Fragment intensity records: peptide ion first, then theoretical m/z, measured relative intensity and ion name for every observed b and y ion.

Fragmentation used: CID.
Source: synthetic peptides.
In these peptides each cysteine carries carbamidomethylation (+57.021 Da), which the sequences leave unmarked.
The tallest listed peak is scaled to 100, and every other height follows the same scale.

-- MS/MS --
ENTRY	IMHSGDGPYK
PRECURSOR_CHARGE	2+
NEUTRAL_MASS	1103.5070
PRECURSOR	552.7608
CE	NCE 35
#mz	Height	ion
245.1318	3	b2
382.1907	14	b3
430.6985	100	y8^2
464.2504	27	y4
469.2228	5	b4
496.2187	17	y9^2
526.2442	2	b5
636.2988	10	y6
641.2712	17	b6
723.3308	30	y7
860.3897	30	y8
958.4088	5	b9
991.4302	2	y9

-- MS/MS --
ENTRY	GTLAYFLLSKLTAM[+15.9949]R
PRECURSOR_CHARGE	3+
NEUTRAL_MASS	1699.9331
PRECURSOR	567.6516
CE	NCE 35
#mz	Height	ion
247.6232	3	y4^2
272.1605	4	b3
322.1544	4	y2
343.1976	12	b4
368.2127	5	y6^2
393.1915	27	y3
411.7287	7	y7^2
468.2708	9	y8^2
494.2391	65	y4
506.2609	22	b5
524.8128	5	y9^2
547.8159	85	b10^2
598.3470	26	y10^2
604.3579	24	b11^2
607.3232	54	y5
653.3293	11	b6
654.8817	26	b12^2
679.8787	87	y11^2
690.4003	2	b13^2
715.3972	57	y12^2
763.9180	9	b14^2
766.4134	7	b7
771.9393	100	y13^2
879.4974	9	b8
966.5295	4	b9
1094.6245	8	b10
1207.7085	2	b11

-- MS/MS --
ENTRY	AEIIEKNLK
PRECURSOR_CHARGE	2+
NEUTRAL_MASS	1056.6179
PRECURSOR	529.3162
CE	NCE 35
#mz	Height	ion
201.0870	15	b2
260.1969	2	y2
314.1711	17	b3
372.7343	6	y6^2
374.2398	9	y3
399.7214	4	b7^2
427.2551	4	b4
429.2764	100	y7^2
456.2635	2	b8^2
493.7977	9	y8^2
502.3347	25	y4
556.2977	4	b5
631.3774	41	y5
684.3926	2	b6
744.4614	50	y6
798.4356	4	b7
857.5455	23	y7
911.5197	8	b8

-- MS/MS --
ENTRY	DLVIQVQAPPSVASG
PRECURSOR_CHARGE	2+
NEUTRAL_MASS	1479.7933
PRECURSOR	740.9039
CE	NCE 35
#mz	Height	ion
229.1183	3	b2
234.1084	1	y3
328.1867	11	b3
441.2708	12	b4
517.2617	2	y6
569.3293	34	b5
614.3144	100	y7
668.3978	36	b6
685.3515	32	y8
796.4564	20	b7
813.4101	27	y9
867.4935	83	b8
912.4785	22	y10
964.5462	2	b9
1040.5371	17	y11
1148.6310	3	b11
1153.6212	6	y12
1247.6995	7	b12
1318.7366	4	b13

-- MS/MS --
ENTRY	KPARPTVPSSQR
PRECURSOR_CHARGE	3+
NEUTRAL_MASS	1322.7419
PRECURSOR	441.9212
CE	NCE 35
#mz	Height	ion
287.6508	8	y5^2
375.7347	3	b7^2
436.2352	9	y8^2
477.2416	1	y4
550.3460	4	b5
574.2944	5	y5
575.3224	2	b11^2
598.3307	100	y11^2
750.4621	1	b7